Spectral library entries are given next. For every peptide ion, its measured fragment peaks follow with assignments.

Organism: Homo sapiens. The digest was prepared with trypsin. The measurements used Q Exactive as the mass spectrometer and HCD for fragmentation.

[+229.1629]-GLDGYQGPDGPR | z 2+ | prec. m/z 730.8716
(110.071, 94);(115.087, 34);(120.081, 62);(136.076, 61) "Imm-Y";(143.082, 45)
(155.081, 43) "GP internal";(158.092, 43) "y1-NH3";(171.077, 112);(175.119, 254) "y1";(178.185, 365)
(178.191, 651);(186.153, 60);(215.114, 41);(230.170, 451) "cleaved tag";(242.114, 35)
(246.156, 33);(248.181, 177);(255.145, 94) "y2-NH3";(259.197, 36) "a1";(270.109, 39) "GPD internal"
(272.172, 92) "y2";(287.192, 143) "b1";(301.209, 33);(312.167, 100) "y3-NH3";(329.194, 999) "y3"
(331.218, 50);(372.281, 121) "a2";(376.276, 66);(400.276, 165) "b2";(418.287, 81)
(444.303, 52);(486.286, 35);(514.320, 43);(515.303, 514) "b3";(557.386, 70)
(572.325, 49) "b4";(575.396, 51);(581.269, 44) "y6-NH3";(582.272, 55);(601.354, 41)
(671.469, 74);(687.474, 46);(688.374, 51);(696.332, 41);(707.395, 54) "a5"
(713.489, 35);(714.472, 196);(722.369, 45);(735.390, 39) "b5";(746.356, 34)
(771.423, 35);(836.453, 41);(864.448, 62);(920.470, 49) "b7";(946.436, 191) "y9"
(947.441, 374);(1045.440, 47);(1061.466, 44) "y10";(1062.464, 68);(1132.549, 49) "b9"
(1133.550, 131);(1232.570, 43);(1306.618, 60);(1307.617, 179)
Match confidence: very high, 99%

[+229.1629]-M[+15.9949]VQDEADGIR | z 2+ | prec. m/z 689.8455
(110.071, 89);(143.118, 52);(158.092, 86) "y1-NH3";(171.076, 32);(175.119, 227) "y1"
(176.159, 27);(178.190, 357);(185.303, 29);(186.153, 40);(188.159, 25)
(200.139, 53);(206.698, 25);(211.481, 27);(230.163, 34);(230.170, 363) "cleaved tag"
(233.102, 25);(248.181, 174);(253.093, 26);(286.126, 25);(301.113, 28)
(310.187, 47);(313.207, 81);(329.240, 29);(345.224, 632) "y3";(358.266, 107)
(371.467, 25);(388.562, 30);(392.224, 64);(400.276, 35);(412.276, 67) "b2-CH4SO"
(463.474, 27);(531.287, 69) "y5";(540.335, 69) "b3-CH4SO";(554.277, 85);(562.826, 30)
(615.320, 100);(629.348, 36);(636.705, 33);(636.824, 84);(638.373, 28)
(648.839, 42);(650.840, 32);(655.362, 160) "b4-CH4SO";(657.847, 999) "parent-CH4SO++";(657.889, 34)
(660.332, 173) "y6";(668.388, 52);(682.333, 31);(775.360, 57) "y7";(784.403, 29) "b5-CH4SO"
(788.881, 32);(810.402, 30);(829.370, 105);(868.094, 28);(903.417, 34) "y8"
(949.356, 27);(970.471, 234) "b7-CH4SO";(1002.485, 60) "y9";(1027.489, 106) "b8-CH4SO";(1085.519, 30)
(1156.563, 152);(1159.568, 65);(1160.568, 85);(1182.512, 32)
Match confidence: very high, 99%

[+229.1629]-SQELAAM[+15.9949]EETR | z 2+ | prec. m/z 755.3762
(102.266, 11);(104.631, 10);(110.358, 16);(113.298, 15);(113.789, 13)
(115.566, 15);(132.284, 14);(133.803, 14);(135.053, 17);(136.113, 14)
(138.533, 19);(149.790, 26);(153.566, 15);(158.093, 40) "y1-NH3";(173.149, 19)
(175.119, 117) "y1";(178.189, 350);(200.999, 18);(226.936, 20);(228.581, 18)
(230.170, 160) "cleaved tag";(237.267, 22);(248.180, 50);(259.140, 51) "y2-NH3";(276.167, 145) "y2"
(287.381, 20);(295.546, 23);(296.618, 19);(317.203, 37) "b1";(353.618, 22)
(379.717, 27);(445.263, 22) "b2";(546.312, 22) "a3";(547.092, 23);(574.304, 71) "b3"
(589.258, 24);(597.920, 20);(619.015, 21);(648.606, 22);(680.860, 287)
(687.389, 81) "b4";(694.876, 25);(714.873, 40);(723.382, 21);(723.878, 999)
(723.928, 41);(748.366, 44);(758.427, 88) "b5";(759.360, 30) "y7-CH4SO";(759.892, 22)
(777.202, 19);(829.463, 50) "b6";(873.451, 57);(879.357, 23);(913.503, 39)
(1002.495, 36);(1042.547, 49);(1171.589, 55);(1217.582, 43);(1288.620, 77)
(1289.620, 106);(1291.633, 105);(1299.016, 26)
Match confidence: very high, 99%

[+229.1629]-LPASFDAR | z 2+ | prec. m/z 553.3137
(110.071, 24);(112.087, 30) "Imm-R-NH3";(114.066, 24);(116.071, 26);(120.081, 107) "Imm-F"
(132.081, 42);(141.102, 26) "PA-CO internal";(143.081, 55);(158.092, 82) "y1-NH3";(169.097, 47) "PA internal"
(173.150, 39);(175.119, 233) "y1";(176.160, 30);(178.186, 58);(186.153, 26)
(188.160, 29);(203.118, 43);(229.130, 77) "y2-NH3";(230.170, 686) "cleaved tag";(231.113, 41)
(238.119, 23) "PAS-H2O internal";(246.156, 999) "y2";(246.165, 344);(248.181, 37);(256.130, 54) "PAS internal"
(263.103, 28) "FD internal";(315.260, 311) "a1";(343.255, 339) "b1";(344.157, 28) "y3-NH3";(346.140, 75)
(350.134, 27) "SFD internal";(361.183, 22) "y3";(375.203, 22);(406.266, 28);(431.236, 29)
(434.261, 33);(511.345, 63) "b3";(518.225, 103) "PASFD internal";(521.293, 24);(535.063, 30)
(560.278, 25);(578.315, 108);(580.367, 38) "b4-H2O";(595.284, 23) "y5";(598.377, 94) "b4"
(647.311, 89);(663.404, 22);(666.322, 22) "y6";(691.400, 34);(746.347, 39) "y7-NH3"
(760.395, 25);(763.374, 386) "y7";(806.426, 61);(860.473, 228) "b6";(863.448, 40)
(864.452, 67);(875.423, 30);(876.458, 33);(889.484, 22);(907.493, 26)
(947.495, 77);(948.493, 117);(950.505, 89);(951.506, 99)
Match confidence: very high, 99%

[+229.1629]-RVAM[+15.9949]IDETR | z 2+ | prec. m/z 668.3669
(158.092, 23) "y1-NH3";(175.119, 97) "y1";(178.190, 66);(230.170, 27) "cleaved tag";(232.141, 14)
(248.181, 32);(259.140, 32) "y2-NH3";(276.167, 281) "y2";(330.177, 48);(344.250, 40)
(359.029, 16);(360.029, 18);(369.245, 16);(386.272, 53) "b1";(387.199, 17) "y3-H2O"
(389.191, 19);(401.215, 11);(405.210, 165) "y3";(434.267, 66);(440.319, 17)
(457.345, 62) "a2";(485.341, 12) "b2";(498.788, 29);(539.351, 21) "b3-NH3";(548.791, 15)
(549.312, 16);(550.297, 14);(556.377, 11) "b3";(558.317, 20);(599.823, 15)
(605.841, 12);(606.351, 49);(608.337, 86);(614.354, 36);(615.356, 47)
(618.850, 15);(622.389, 25);(627.362, 39);(627.855, 421);(633.321, 15) "y5"
(636.368, 999) "parent-CH4SO++";(652.343, 11);(659.361, 15) "parent-H2O++";(659.853, 31) "parent-NH3++";(660.856, 33)
(681.462, 14);(698.488, 84);(716.358, 12) "y6-CH4SO";(735.472, 13);(769.525, 12)
(787.394, 22) "y7-CH4SO";(795.542, 27);(850.500, 51);(867.526, 203) "b6-CH4SO";(886.463, 68) "y8-CH4SO"
(931.524, 27) "b6";(968.573, 26);(979.541, 31);(996.568, 76) "b7-CH4SO";(1060.563, 14) "b7"
(1069.617, 14);(1096.575, 23);(1099.586, 13);(1115.623, 12)
Match confidence: very high, 99%